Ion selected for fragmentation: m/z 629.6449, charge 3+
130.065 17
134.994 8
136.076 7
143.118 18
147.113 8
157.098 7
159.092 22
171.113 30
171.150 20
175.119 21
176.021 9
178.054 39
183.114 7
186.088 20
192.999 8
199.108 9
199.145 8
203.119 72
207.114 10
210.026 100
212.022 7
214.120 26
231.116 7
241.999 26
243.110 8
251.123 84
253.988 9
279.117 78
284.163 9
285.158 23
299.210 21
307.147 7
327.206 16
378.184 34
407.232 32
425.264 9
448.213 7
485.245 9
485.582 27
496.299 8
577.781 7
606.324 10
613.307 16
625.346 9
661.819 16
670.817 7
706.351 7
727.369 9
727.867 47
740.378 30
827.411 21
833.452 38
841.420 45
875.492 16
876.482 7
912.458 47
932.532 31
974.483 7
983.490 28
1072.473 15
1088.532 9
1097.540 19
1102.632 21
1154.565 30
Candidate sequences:
1) FMVVANAGNAATDEAHLR (confidence 0.99)
Elemental formula: C80H127N25O26S
Calculated monoisotopic mass: 1885.9105 Da
Precursor error: +1.3 ppm
Cleavages seen: 13 of 17
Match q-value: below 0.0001
Precursor neutral mass: 1885.913 Da
Residues the ladder does not order: F1-M2, V4-N6, H16-L17
Labelled peaks: y1 (175.119), y3 (425.264), y4 (496.299), y5 (625.346), y6 (740.378), y7 (841.420), y8 (912.458), y9 (983.490), y10 (1097.540), y11 (1154.565), y11^2+ (577.781), y12^2+ (613.307), b2 (279.117), b3 (378.184), y8-17^2+ (448.213), y13-17^2+ (661.819), a2 (251.123), internal-NAG (243.110), internal-VAN (285.158)
Further peaks fit a co-eluting peptide: GVGLVNIAQPYK, charge 2, m/z 629.86; its peaks: y1 (147.113), b2 (157.098), b3 (214.120), b4 (327.206), y3 (407.232), y5 (606.324), y7 (833.452), y10 (1102.632)

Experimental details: The protease here was trypsin. Data were collected on Q Exactive.